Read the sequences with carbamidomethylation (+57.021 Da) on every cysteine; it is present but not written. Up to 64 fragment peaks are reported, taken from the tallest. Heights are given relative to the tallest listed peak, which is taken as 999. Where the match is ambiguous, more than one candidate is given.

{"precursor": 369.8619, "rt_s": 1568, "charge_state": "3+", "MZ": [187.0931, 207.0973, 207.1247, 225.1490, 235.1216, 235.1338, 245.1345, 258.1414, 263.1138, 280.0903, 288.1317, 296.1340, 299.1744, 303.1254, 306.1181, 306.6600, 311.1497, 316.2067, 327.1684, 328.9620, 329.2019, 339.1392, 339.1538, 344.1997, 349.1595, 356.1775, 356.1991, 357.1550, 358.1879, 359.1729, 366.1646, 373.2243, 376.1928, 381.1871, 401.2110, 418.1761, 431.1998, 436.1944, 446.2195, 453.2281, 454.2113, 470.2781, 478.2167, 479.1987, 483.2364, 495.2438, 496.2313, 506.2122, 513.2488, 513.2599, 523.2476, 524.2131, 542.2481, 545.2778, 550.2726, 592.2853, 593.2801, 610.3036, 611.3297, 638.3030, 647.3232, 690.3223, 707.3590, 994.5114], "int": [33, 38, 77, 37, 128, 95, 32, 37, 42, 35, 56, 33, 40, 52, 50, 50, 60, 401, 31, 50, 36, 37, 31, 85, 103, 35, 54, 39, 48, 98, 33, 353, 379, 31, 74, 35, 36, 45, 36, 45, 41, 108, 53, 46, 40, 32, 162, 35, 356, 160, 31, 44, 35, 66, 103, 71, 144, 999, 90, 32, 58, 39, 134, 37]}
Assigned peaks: 288.1317 is b3, 339.1392 is int. HNS, 349.1595 is int. PHN, 358.1879 is y3-H2O, 359.1729 is y3-NH3, 373.2243 is a4, 376.1928 is y3, 401.2110 is b4, 436.1944 is int. PHNS, 495.2438 is y4-H2O, 496.2313 is y4-NH3, 513.2488 is y4, 592.2853 is y5-H2O, 593.2801 is y5-NH3, 610.3036 is y5, 690.3223 is y6-NH3, 707.3590 is y6
Candidate peptides:
- GFT(-18.01)LPPHNSR (85%)
Mass error: +1.6 ppm
Explained intensity: 53%
Cleavages seen: 5 of 9
Order not fixed by the main ion series: G1-T3, N8-R10

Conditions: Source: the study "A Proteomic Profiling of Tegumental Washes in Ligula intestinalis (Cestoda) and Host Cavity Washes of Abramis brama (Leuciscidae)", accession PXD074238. The study characterises the host–parasite interface between Ligula intestinalis plerocercoids and their fish host, the common bream. Proteomes of tegumental washes from the parasite surface and of body cavity washes from infected and uninfected bream were compared, with each sample run in duplicate. Conditions of this sample: extract: PBS wash with protease inhibitors. Enzyme: trypsin. Acquisition instrument: timsTOF Pro.